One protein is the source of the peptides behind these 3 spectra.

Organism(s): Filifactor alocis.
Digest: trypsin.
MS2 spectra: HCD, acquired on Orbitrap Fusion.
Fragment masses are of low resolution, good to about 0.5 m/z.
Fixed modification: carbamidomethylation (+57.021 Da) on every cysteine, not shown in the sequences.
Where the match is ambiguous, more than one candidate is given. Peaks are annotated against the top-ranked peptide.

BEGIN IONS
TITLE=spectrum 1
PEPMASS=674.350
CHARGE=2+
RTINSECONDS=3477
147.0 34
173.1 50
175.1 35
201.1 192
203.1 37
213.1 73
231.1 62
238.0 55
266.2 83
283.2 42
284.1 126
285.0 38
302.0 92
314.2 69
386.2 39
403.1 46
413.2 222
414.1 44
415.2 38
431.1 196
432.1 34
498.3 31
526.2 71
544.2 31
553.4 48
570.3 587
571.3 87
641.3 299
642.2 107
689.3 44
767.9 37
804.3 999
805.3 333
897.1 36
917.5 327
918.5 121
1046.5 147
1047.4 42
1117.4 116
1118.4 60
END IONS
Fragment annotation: y1 +R 175.1, y5 570.3, y6 +A 641.3, y7 +Y 804.3, y8 +I 917.5, y9 +E 1046.5, y10 +A 1117.4, b2 +ET 231.1, b3 +A 302.0, b4 +E 431.1, b5 +I 544.2, b2-H2O 213.1, b3-H2O 284.1, b4-H2O 413.2, b5-H2O 526.2, b6-H2O 689.3, a2 203.1, b4 13C 432.1, y5 13C 571.3, y6 13C 642.2, y7 13C 805.3, y8 13C 918.5, y9 13C 1047.4, y10 13C 1118.4
Top hit: ETAEIYAPIANR
Reliability: almost certain

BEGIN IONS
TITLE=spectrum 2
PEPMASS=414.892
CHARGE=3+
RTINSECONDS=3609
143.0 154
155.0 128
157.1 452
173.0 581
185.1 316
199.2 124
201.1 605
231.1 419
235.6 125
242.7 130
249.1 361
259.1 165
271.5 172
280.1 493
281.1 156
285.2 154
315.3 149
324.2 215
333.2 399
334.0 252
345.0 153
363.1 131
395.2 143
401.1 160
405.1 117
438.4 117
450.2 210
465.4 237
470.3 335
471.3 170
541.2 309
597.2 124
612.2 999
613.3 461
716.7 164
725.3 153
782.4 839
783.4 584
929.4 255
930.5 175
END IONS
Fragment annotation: y2 +WK 333.2, y3 +H 470.3, y3^2+ 235.6, y4 +A 541.2, y5 +A 612.2, y6 +I 725.3, y6^2+ 363.1, y6^3+ 242.7, y7 +G 782.4, y8 +F 929.4, y8^2+ 465.4, b2 +IA 185.1, a2 157.1, y5 13C 613.3, y8 13C 930.5
Top hit: IAEFGIAAHWK
Reliability: almost certain

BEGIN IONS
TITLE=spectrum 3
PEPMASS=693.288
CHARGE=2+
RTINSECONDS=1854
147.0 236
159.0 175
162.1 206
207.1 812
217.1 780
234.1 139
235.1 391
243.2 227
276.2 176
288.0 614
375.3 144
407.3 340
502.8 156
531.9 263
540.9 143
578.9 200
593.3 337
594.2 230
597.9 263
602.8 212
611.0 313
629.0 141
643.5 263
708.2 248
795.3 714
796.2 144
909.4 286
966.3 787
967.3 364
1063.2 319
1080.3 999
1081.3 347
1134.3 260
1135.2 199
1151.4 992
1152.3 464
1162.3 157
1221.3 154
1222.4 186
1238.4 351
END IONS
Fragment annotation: y1 +K 147.0, y2 +E 276.2, y3 +M 407.3, y5 +GE 593.3, y6 +D 708.2, y7 +S 795.3, y8 +N 909.4, y9 +G 966.3, y10 +N 1080.3, y10^2+ 540.9, y11 +A 1151.4, y12 +S 1238.4, b2 +FS 235.1, y10-H2O^2+ 531.9, y11-NH3 1134.3, b2-H2O 217.1, b3-H2O 288.0, b12-NH3 1222.4, a2 207.1, b12-H2O or y12-NH3 1221.3, y7 13C 796.2, y9 13C 967.3, y10 13C 1081.3, y11-NH3 13C 1135.2, y11 13C 1152.3
Top hit: FSANGNSDGEMEK
Reliability: almost certain

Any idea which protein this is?
GTP diphosphokinase (HMPREF0389_00469, D6GSB2).

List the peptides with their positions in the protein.
ETAEIYAPIANR (159-170), IAEFGIAAHWK (328-338), FSANGNSDGEMEK (343-355).

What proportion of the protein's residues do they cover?
Sequence coverage is 5% (36 of 733 residues).